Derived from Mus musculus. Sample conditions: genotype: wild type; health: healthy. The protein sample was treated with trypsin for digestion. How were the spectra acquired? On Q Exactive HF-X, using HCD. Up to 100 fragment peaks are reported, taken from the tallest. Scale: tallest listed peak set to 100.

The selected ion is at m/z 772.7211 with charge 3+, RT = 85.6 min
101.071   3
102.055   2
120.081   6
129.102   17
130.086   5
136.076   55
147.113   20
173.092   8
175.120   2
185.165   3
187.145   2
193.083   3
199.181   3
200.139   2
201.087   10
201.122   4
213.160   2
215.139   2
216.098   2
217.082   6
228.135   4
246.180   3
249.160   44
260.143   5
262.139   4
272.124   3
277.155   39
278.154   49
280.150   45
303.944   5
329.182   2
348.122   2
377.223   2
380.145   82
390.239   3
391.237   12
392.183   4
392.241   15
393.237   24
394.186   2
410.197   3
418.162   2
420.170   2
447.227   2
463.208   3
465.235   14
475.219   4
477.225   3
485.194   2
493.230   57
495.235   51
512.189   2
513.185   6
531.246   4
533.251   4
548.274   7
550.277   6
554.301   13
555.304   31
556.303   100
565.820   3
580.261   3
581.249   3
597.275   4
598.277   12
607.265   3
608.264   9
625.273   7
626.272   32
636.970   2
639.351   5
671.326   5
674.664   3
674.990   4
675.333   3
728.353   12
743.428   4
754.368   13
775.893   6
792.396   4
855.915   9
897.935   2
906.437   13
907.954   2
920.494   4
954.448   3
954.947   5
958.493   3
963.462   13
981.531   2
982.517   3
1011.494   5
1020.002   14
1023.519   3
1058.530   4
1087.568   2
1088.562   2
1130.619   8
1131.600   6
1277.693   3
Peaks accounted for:
mz,ion
147.11,y1
246.18,y2
377.22,y3
792.40,y7
920.49,y8
1130.62,y10
565.82,y10^2+
1277.69,y11
639.35,y11^2+
775.89,y14^2+
855.92,y15^2+
906.44,y16^2+
963.46,y17^2+
1020.00,y18^2+
277.16,b2
390.24,b3
129.10,y1-H2O
130.09,y1-NH3
280.15,y5-H2O^2+
954.45,y17-H2O^2+
954.95,y17-NH3^2+
1011.49,y18-NH3^2+
249.16,a2
329.18,int. LNT
102.06,imm(E)
120.08,imm(F)
136.08,imm(Y)
Leading candidate: YLLNTC[Carbamidomethyl]GTDFPIKTNAEMVK as its M+1 isotope
Conf.: 90%
Alternatives: -
Formula: C102H163N25O32S2; Matched intensity: 32%; Backbone bonds with an ion: 12 of 19; Precursor neutral mass: 2315.141 Da (M+1 peak)